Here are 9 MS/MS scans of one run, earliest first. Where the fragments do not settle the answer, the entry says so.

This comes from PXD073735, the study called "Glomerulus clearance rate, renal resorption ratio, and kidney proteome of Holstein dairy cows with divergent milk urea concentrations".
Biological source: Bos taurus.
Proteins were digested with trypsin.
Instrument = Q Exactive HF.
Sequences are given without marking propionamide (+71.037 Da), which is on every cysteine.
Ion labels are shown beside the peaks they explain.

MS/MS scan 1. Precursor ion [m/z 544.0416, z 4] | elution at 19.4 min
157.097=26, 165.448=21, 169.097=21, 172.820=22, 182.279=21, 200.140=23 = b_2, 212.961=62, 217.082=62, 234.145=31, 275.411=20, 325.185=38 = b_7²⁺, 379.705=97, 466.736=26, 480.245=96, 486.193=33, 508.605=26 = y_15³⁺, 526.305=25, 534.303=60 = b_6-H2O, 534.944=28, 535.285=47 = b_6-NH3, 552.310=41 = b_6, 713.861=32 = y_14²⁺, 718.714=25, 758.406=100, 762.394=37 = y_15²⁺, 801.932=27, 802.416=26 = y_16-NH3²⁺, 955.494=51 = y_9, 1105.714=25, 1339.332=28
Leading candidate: AKPSPAPPPTTTAPDASGPQKR at M+1
Confidence: 60%

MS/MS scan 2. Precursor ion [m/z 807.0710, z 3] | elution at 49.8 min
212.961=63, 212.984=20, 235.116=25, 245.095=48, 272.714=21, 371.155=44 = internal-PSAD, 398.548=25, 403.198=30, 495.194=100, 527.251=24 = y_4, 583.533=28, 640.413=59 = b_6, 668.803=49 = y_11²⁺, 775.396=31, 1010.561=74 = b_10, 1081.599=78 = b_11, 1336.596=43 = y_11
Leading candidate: RVIISAPSADAPMFVMGFNHEK at M+2
Confidence: 60%

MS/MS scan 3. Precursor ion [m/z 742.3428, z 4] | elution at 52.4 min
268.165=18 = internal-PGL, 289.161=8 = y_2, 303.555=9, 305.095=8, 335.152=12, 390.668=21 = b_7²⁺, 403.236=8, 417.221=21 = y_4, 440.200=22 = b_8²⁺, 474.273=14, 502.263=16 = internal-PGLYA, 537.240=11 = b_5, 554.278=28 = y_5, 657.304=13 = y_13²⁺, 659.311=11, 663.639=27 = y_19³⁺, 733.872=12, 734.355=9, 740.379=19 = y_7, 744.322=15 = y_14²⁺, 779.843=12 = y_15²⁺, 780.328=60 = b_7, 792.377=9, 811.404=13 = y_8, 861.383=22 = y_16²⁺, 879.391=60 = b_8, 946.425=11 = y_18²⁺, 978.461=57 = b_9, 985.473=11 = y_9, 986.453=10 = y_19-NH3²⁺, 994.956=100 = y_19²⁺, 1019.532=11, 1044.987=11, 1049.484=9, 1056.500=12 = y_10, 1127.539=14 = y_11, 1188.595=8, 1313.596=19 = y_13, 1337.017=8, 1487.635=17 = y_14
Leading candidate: HVN[Deamidated]GQDQVVPGLYACGEAACASVHGANR
Confidence: 85%
Other possibilities: HVNGQ[Deamidated]DQVVPGLYACGEAACASVHGANR (5%)
The site of the modification is ambiguous.
Modifications: deamidation on N3

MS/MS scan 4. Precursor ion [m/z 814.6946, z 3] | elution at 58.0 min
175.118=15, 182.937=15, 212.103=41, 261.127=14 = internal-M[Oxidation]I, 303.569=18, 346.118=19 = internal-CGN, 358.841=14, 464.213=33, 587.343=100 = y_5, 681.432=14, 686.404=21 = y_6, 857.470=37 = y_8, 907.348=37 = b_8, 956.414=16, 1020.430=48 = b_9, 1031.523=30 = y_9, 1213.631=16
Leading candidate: DSAQKDDM[Oxidation]IFEDCGNVPSE[Methyl]LK
Confidence: 35%

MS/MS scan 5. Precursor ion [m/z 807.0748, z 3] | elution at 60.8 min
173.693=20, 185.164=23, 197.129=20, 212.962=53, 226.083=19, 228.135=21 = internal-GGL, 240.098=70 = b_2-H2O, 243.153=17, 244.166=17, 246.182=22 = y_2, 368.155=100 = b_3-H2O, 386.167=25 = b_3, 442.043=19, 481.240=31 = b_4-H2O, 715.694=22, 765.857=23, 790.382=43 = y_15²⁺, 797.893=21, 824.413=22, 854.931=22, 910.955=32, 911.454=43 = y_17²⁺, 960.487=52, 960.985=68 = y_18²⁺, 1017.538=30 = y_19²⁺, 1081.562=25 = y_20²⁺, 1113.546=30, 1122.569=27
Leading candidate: EQQIVIQ[Deamidated]SSGGLSKDDIENMVK
Confidence: 60%
Other possibilities: EQQIVIQSSGGLSKDDIEN[Deamidated]MVK (20%); EQQIVIQSSGGLSKDDIENMVK at M+1 (5%)

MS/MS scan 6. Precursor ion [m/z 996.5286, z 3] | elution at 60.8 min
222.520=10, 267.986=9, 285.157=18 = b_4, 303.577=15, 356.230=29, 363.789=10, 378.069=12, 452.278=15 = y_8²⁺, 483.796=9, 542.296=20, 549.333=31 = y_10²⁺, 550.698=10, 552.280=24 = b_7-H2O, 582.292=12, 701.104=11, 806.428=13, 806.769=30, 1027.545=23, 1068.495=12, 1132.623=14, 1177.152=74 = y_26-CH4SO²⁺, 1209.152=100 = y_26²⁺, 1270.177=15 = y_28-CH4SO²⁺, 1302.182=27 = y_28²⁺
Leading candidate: GGLGVGEPGPLGGGGAGGPQM[Oxidation]GLPPPPPALRPR at M+1
Confidence: 40%
Other possibilities: GGLGVGEP[Oxidation]GPLGGGGAGGPQMGLPPPPPALRPR at M+1 (15%)
The site of the modification is ambiguous.

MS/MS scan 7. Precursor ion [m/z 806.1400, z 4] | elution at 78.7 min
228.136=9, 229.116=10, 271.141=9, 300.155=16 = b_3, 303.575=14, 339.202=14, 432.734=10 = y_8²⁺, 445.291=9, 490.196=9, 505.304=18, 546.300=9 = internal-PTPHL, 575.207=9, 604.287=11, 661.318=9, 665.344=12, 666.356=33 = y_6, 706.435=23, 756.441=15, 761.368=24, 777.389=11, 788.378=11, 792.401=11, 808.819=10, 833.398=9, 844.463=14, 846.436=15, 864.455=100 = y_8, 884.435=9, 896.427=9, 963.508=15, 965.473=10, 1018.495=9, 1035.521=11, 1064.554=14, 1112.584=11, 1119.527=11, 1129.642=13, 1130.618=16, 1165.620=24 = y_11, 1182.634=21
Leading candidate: EGLLSM[Oxidation]ANAGSNTN[Deamidated]GSQFFITTVPTPHLDGK
Confidence: 40%
Other possibilities: EGLLSM[Oxidation]AN[Deamidated]AGSNTNGSQFFITTVPTPHLDGK (10%); EGLLSM[Oxidation]ANAGSN[Deamidated]TNGSQFFITTVPTPHLDGK (10%)

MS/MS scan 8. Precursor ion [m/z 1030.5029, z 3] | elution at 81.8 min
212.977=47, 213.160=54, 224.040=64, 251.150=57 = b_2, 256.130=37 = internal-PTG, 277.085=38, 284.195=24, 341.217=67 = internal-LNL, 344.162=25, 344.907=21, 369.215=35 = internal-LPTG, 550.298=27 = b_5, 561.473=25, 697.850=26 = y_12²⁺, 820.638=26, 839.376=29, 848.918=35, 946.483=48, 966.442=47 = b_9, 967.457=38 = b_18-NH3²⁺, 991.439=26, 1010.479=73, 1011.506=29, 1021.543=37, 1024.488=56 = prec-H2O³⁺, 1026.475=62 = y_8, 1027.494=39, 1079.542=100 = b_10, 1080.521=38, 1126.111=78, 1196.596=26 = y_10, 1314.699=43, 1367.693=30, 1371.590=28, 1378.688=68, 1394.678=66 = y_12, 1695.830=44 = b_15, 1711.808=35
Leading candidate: HLEGLSEEAIM[Oxidation]ELNLPTGIPM[Dioxidation]VYELDK
Confidence: 35%

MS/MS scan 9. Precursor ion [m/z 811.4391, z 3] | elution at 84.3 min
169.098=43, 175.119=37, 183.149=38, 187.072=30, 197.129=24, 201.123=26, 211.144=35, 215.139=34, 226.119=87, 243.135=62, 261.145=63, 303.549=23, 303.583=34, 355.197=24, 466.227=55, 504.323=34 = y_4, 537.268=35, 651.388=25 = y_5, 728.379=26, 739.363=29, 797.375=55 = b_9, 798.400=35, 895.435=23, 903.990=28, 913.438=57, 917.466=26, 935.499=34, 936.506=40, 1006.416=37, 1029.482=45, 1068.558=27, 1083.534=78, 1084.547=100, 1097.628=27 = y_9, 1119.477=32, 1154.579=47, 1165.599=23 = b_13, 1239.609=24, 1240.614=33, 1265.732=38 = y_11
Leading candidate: AGKGEPDAAPLSAPAFSLVFPFLK at M+2
Confidence: 60%